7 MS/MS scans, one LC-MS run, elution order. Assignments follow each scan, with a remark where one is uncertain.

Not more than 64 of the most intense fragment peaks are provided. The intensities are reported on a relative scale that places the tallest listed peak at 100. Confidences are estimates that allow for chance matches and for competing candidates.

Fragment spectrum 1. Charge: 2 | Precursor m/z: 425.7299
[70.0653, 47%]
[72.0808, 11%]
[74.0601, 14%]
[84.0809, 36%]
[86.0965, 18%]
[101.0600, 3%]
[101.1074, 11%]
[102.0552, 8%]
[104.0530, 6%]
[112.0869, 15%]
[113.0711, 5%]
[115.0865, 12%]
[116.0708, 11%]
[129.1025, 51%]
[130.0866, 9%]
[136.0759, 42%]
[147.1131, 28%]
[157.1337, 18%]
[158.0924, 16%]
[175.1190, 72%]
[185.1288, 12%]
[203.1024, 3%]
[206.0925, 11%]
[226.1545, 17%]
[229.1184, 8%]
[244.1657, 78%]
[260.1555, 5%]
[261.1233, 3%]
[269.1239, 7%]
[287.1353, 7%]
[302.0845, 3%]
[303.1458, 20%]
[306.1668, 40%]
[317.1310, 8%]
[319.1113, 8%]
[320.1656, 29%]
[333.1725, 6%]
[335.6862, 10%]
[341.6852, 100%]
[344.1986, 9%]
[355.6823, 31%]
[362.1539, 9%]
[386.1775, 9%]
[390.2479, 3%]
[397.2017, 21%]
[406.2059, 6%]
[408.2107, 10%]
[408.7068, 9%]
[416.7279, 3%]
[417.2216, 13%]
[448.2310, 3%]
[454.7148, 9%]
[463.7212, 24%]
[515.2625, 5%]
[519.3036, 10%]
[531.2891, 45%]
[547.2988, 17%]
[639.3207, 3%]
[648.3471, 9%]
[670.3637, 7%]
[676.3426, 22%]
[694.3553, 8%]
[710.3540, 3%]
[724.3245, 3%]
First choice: YRGAVER
P(correct): 90%
Also possible: none in contention
Bond coverage: 5 of 6 | Protein's organism: Helicobacter pylori
Fragment assignments:
[70.0653, 47%] ?
[72.0808, 11%] V immonium
[74.0601, 14%] ?
[84.0809, 36%] ?
[86.0965, 18%] ?
[101.0600, 3%] ?
[101.1074, 11%] ?
[102.0552, 8%] E immonium
[104.0530, 6%] ?
[112.0869, 15%] R-NH3 immonium
[113.0711, 5%] ?
[115.0865, 12%] ?
[116.0708, 11%] ?
[129.1025, 51%] ?
[130.0866, 9%] ?
[136.0759, 42%] Y immonium
[147.1131, 28%] ?
[157.1337, 18%] ?
[158.0924, 16%] y1-NH3
[175.1190, 72%] y1
[185.1288, 12%] ?
[203.1024, 3%] ?
[206.0925, 11%] ?
[226.1545, 17%] ?
[229.1184, 8%] ?
[244.1657, 78%] ?
[260.1555, 5%] ?
[261.1233, 3%] ?
[269.1239, 7%] ?
[287.1353, 7%] y2-NH3
[302.0845, 3%] ?
[303.1458, 20%] b2-NH3
[306.1668, 40%] ?
[317.1310, 8%] ?
[319.1113, 8%] ?
[320.1656, 29%] ?
[333.1725, 6%] ?
[335.6862, 10%] y6-NH3^2
[341.6852, 100%] ?
[344.1986, 9%] y6^2
[355.6823, 31%] ?
[362.1539, 9%] ?
[386.1775, 9%] ?
[390.2479, 3%] ?
[397.2017, 21%] ?
[406.2059, 6%] ?
[408.2107, 10%] ?
[408.7068, 9%] ?
[416.7279, 3%] prec-H2O^2
[417.2216, 13%] prec-NH3^2
[448.2310, 3%] b4
[454.7148, 9%] ?
[463.7212, 24%] ?
[515.2625, 5%] ?
[519.3036, 10%] a5
[531.2891, 45%] y5
[547.2988, 17%] b5
[639.3207, 3%] ?
[648.3471, 9%] a6
[670.3637, 7%] y6-NH3
[676.3426, 22%] b6
[694.3553, 8%] ?
[710.3540, 3%] ?
[724.3245, 3%] ?

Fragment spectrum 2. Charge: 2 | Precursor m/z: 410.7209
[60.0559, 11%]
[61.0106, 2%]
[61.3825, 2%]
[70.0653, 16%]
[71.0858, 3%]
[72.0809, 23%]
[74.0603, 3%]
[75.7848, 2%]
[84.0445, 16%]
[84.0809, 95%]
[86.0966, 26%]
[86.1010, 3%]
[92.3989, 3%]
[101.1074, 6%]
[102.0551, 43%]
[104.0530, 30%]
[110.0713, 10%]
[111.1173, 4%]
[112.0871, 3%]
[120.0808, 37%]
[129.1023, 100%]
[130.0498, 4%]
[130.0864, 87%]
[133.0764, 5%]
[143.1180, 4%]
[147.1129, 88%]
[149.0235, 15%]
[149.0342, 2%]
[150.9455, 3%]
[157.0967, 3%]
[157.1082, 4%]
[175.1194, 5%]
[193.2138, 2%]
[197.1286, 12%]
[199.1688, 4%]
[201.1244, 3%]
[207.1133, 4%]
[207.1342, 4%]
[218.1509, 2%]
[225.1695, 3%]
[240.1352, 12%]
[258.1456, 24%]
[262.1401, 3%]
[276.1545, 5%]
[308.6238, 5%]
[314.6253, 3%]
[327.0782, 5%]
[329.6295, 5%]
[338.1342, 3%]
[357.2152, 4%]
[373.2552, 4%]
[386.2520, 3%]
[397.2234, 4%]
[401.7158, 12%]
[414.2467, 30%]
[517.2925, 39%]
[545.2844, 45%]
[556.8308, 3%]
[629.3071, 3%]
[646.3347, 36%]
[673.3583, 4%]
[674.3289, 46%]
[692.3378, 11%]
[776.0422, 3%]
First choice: no confident match

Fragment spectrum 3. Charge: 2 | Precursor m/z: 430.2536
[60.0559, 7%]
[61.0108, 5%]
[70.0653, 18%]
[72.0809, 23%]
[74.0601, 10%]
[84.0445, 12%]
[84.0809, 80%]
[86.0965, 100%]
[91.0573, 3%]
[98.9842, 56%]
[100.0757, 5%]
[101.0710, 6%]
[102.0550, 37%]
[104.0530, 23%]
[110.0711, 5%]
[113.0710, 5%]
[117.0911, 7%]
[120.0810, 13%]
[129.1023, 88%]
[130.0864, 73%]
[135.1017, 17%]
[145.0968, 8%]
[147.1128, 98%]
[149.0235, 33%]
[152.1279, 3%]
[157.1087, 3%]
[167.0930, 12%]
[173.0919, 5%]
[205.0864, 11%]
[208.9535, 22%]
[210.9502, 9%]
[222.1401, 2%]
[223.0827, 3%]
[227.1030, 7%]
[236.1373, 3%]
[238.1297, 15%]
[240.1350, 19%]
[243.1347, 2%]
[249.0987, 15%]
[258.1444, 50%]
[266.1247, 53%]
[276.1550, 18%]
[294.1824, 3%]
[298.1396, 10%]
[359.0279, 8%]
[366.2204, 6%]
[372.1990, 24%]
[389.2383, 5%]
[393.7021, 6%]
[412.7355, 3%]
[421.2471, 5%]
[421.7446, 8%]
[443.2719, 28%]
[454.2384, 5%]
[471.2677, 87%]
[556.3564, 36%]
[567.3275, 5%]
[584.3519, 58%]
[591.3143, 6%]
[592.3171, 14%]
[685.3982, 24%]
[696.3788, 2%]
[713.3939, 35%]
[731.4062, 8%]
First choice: RTNVLEK
P(correct): 30%
Also possible: none in contention
Fragment assignments:
[60.0559, 7%] ?
[61.0108, 5%] ?
[70.0653, 18%] ?
[72.0809, 23%] V immonium
[74.0601, 10%] T immonium
[84.0445, 12%] E-H2O immonium
[84.0809, 80%] K-NH3 immonium
[86.0965, 100%] L/I immonium
[91.0573, 3%] ?
[98.9842, 56%] ?
[100.0757, 5%] ?
[101.0710, 6%] ?
[102.0550, 37%] E immonium
[104.0530, 23%] ?
[110.0711, 5%] ?
[113.0710, 5%] ?
[117.0911, 7%] ?
[120.0810, 13%] ?
[129.1023, 88%] y1-H2O
[130.0864, 73%] y1-NH3
[135.1017, 17%] ?
[145.0968, 8%] ?
[147.1128, 98%] y1
[149.0235, 33%] ?
[152.1279, 3%] ?
[157.1087, 3%] ?
[167.0930, 12%] ?
[173.0919, 5%] ?
[205.0864, 11%] ?
[208.9535, 22%] ?
[210.9502, 9%] ?
[222.1401, 2%] ?
[223.0827, 3%] ?
[227.1030, 7%] ?
[236.1373, 3%] b4^2
[238.1297, 15%] ?
[240.1350, 19%] ?
[243.1347, 2%] int LE
[249.0987, 15%] ?
[258.1444, 50%] y2-H2O
[266.1247, 53%] ?
[276.1550, 18%] y2
[294.1824, 3%] ?
[298.1396, 10%] ?
[359.0279, 8%] ?
[366.2204, 6%] ?
[372.1990, 24%] b3
[389.2383, 5%] y3
[393.7021, 6%] ?
[412.7355, 3%] ?
[421.2471, 5%] prec-H2O^2
[421.7446, 8%] prec-NH3^2
[443.2719, 28%] a4
[454.2384, 5%] b4-NH3
[471.2677, 87%] b4
[556.3564, 36%] a5
[567.3275, 5%] b5-NH3
[584.3519, 58%] b5
[591.3143, 6%] ?
[592.3171, 14%] ?
[685.3982, 24%] a6
[696.3788, 2%] ?
[713.3939, 35%] b6
[731.4062, 8%] ?

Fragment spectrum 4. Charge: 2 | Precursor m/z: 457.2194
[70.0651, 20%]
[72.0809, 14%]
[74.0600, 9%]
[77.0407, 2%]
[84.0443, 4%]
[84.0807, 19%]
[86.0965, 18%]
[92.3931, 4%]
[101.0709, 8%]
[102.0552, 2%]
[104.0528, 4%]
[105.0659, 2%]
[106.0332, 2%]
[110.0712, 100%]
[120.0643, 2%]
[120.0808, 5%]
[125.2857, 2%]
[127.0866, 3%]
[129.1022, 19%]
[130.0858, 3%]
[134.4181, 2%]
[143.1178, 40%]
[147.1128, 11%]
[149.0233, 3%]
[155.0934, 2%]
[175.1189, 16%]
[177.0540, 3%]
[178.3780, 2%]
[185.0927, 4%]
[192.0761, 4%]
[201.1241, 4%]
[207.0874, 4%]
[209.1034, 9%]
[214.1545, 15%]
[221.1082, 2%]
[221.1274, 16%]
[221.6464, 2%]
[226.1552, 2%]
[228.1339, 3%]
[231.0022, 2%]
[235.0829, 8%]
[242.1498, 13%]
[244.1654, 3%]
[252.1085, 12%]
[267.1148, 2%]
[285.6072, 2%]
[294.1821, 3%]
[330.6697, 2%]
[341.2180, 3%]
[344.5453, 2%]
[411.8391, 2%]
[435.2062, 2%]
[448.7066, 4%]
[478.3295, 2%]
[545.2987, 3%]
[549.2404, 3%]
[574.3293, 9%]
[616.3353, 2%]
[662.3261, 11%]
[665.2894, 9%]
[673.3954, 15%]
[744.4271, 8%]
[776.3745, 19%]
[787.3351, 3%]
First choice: HNINMER
P(correct): 75%
Also possible: none in contention
Fragment assignments:
[70.0651, 20%] ?
[72.0809, 14%] ?
[74.0600, 9%] ?
[77.0407, 2%] ?
[84.0443, 4%] E-H2O immonium
[84.0807, 19%] ?
[86.0965, 18%] L/I immonium
[92.3931, 4%] ?
[101.0709, 8%] ?
[102.0552, 2%] E immonium
[104.0528, 4%] M immonium
[105.0659, 2%] ?
[106.0332, 2%] ?
[110.0712, 100%] H immonium
[120.0643, 2%] ?
[120.0808, 5%] ?
[125.2857, 2%] ?
[127.0866, 3%] ?
[129.1022, 19%] ?
[130.0858, 3%] ?
[134.4181, 2%] ?
[143.1178, 40%] ?
[147.1128, 11%] ?
[149.0233, 3%] ?
[155.0934, 2%] ?
[175.1189, 16%] y1
[177.0540, 3%] ?
[178.3780, 2%] ?
[185.0927, 4%] ?
[192.0761, 4%] ?
[201.1241, 4%] ?
[207.0874, 4%] ?
[209.1034, 9%] ?
[214.1545, 15%] ?
[221.1082, 2%] ?
[221.1274, 16%] ?
[221.6464, 2%] ?
[226.1552, 2%] ?
[228.1339, 3%] ?
[231.0022, 2%] ?
[235.0829, 8%] b2-NH3
[242.1498, 13%] ?
[244.1654, 3%] ?
[252.1085, 12%] b2
[267.1148, 2%] ?
[285.6072, 2%] ?
[294.1821, 3%] ?
[330.6697, 2%] ?
[341.2180, 3%] ?
[344.5453, 2%] ?
[411.8391, 2%] ?
[435.2062, 2%] y3
[448.7066, 4%] prec-NH3^2
[478.3295, 2%] ?
[545.2987, 3%] ?
[549.2404, 3%] y4
[574.3293, 9%] ?
[616.3353, 2%] ?
[662.3261, 11%] y5
[665.2894, 9%] ?
[673.3954, 15%] ?
[744.4271, 8%] ?
[776.3745, 19%] y6
[787.3351, 3%] ?

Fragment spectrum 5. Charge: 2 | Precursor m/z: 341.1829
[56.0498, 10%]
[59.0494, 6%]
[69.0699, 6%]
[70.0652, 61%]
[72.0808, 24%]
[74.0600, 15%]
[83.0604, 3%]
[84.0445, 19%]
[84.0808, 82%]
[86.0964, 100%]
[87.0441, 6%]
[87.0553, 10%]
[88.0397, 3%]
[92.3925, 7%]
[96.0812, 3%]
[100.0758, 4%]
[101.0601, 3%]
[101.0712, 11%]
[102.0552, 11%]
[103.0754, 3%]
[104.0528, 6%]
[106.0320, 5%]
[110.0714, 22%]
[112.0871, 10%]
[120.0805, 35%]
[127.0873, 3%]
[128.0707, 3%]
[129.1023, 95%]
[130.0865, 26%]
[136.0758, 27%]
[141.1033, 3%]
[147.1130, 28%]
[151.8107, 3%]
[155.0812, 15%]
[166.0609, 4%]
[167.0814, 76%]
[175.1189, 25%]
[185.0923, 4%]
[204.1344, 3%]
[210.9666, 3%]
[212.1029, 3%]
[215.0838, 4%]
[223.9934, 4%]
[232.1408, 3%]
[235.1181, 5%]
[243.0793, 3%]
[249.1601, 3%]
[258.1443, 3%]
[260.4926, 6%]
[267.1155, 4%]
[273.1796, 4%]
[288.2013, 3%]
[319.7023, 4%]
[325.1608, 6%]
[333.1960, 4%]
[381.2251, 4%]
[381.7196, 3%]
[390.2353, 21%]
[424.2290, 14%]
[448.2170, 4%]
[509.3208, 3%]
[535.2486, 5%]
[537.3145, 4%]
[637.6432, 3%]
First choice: no reliable match

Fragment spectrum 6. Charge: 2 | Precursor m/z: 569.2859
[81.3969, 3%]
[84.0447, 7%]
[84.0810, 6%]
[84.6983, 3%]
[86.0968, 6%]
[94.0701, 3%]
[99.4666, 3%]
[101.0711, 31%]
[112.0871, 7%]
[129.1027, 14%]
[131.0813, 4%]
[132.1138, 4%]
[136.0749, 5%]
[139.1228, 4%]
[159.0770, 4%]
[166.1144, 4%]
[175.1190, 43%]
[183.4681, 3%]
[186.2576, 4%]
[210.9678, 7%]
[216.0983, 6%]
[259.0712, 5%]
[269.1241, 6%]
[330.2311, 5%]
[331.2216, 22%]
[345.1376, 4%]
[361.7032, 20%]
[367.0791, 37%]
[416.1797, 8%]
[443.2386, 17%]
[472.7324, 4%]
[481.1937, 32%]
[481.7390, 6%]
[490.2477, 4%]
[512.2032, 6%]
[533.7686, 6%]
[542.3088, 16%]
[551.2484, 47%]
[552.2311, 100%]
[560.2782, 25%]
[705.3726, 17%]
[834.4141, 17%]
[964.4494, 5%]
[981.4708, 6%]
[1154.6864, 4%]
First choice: unassigned

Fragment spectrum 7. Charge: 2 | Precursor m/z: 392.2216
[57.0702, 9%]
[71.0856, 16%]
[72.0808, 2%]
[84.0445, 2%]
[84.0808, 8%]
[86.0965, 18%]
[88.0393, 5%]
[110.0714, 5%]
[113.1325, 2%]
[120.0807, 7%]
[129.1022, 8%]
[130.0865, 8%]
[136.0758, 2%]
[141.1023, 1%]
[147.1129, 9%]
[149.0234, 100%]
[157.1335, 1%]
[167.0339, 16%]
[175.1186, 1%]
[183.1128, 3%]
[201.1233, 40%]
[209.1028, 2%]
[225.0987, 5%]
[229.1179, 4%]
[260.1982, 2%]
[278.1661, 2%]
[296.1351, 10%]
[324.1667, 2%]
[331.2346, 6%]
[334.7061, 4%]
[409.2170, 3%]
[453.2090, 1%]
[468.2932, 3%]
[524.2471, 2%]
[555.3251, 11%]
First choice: DLSHALK
P(correct): 95%
Also possible: none in contention
Bond coverage: 6 of 6
Fragment assignments:
[57.0702, 9%] ?
[71.0856, 16%] ?
[72.0808, 2%] ?
[84.0445, 2%] ?
[84.0808, 8%] K-NH3 immonium
[86.0965, 18%] L/I immonium
[88.0393, 5%] a1
[110.0714, 5%] H immonium
[113.1325, 2%] ?
[120.0807, 7%] ?
[129.1022, 8%] y1-H2O
[130.0865, 8%] y1-NH3
[136.0758, 2%] ?
[141.1023, 1%] ?
[147.1129, 9%] y1
[149.0234, 100%] ?
[157.1335, 1%] ?
[167.0339, 16%] ?
[175.1186, 1%] ?
[183.1128, 3%] ?
[201.1233, 40%] a2
[209.1028, 2%] ?
[225.0987, 5%] ?
[229.1179, 4%] b2
[260.1982, 2%] y2
[278.1661, 2%] y5^2
[296.1351, 10%] int SHA
[324.1667, 2%] ?
[331.2346, 6%] y3
[334.7061, 4%] y6^2
[409.2170, 3%] int LSHA
[453.2090, 1%] b4
[468.2932, 3%] y4
[524.2471, 2%] b5
[555.3251, 11%] y5

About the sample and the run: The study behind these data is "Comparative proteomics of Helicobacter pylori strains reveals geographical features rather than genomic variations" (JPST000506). Bacterial cell lysates digested with trypsin, with phosphopeptide analysis; LC-MS/MS on Q Exactive and TripleTOF 5600 instruments. The sample was digested using trypsin.